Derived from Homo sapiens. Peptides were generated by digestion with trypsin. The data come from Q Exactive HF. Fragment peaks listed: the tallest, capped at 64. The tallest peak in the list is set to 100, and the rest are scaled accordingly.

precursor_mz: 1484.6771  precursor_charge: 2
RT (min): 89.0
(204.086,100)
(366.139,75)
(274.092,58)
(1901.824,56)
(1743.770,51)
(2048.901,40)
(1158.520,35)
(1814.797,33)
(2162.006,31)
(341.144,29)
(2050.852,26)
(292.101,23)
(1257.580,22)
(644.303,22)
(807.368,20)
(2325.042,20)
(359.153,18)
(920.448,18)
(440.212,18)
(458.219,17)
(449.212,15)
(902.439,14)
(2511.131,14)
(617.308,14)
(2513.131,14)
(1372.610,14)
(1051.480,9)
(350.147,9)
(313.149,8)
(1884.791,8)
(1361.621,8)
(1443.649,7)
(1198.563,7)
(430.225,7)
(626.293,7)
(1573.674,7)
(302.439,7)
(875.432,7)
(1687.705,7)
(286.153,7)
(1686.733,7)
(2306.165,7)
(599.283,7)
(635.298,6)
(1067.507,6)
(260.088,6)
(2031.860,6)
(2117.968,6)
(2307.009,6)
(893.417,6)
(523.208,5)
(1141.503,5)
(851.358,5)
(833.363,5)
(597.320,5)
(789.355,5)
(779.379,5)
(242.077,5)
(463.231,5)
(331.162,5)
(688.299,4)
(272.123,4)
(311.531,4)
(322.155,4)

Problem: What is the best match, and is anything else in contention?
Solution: GDSVVWYLFSAGNEADVHGIYFSGNTY
How sure: 99%

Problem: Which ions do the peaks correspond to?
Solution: 1901.824 -> y18, 1743.770 -> y16, 2048.901 -> y19, 1158.520 -> y10, 1814.797 -> y17, 2162.006 -> y20, 341.144 -> b4-H2O, 1257.580 -> y11, 644.303 -> b6, 807.368 -> b7, 2325.042 -> y21, 359.153 -> b4, 920.448 -> b8, 440.212 -> b5-H2O, 458.219 -> b5, 902.439 -> b8-H2O, 2511.131 -> y22, 1372.610 -> y12, 350.147 -> WY internal, 1884.791 -> y18-NH3, 1443.649 -> y13, 626.293 -> b6-H2O, 286.153 -> VW internal, 1686.733 -> y15, 1067.507 -> b9, 260.088 -> b3, 2031.860 -> y19-NH3, 2117.968 -> b20, 2307.009 -> y21-H2O, 523.208 -> y5-H2O, 1141.503 -> y10-NH3, 851.358 -> y7, 789.355 -> b7-H2O, 242.077 -> b3-H2O, 463.231 -> WYL internal, 331.162 -> a4, 688.299 -> y6, 322.155 -> WY-CO internal